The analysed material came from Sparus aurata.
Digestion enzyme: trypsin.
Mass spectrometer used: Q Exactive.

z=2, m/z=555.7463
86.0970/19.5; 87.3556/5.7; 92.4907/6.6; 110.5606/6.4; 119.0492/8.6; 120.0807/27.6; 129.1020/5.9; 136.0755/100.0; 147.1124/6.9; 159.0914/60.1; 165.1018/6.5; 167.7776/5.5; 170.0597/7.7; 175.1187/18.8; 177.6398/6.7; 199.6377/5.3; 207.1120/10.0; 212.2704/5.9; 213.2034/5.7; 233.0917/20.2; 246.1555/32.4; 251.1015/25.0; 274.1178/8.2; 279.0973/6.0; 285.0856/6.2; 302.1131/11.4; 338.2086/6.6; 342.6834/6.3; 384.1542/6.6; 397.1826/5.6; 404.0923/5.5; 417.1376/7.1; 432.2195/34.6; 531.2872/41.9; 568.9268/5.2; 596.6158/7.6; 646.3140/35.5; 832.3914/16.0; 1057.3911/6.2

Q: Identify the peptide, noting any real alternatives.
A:
1) YDWDVGEAR (prob. 99%)

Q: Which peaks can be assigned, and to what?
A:
175.1187,y(1)
246.1555,y(2)
432.2195,y(4)
531.2872,y(5)
646.3140,y(6)
832.3914,y(7)
279.0973,b(2)
251.1015,a(2)
274.1178,int DW-28
302.1131,int DW
417.1376,int DWD
136.0755,imm(Y)
159.0914,imm(W)

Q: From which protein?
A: Elongation factor 2 (EEF2, A0A671UK57), residues 641 to 649.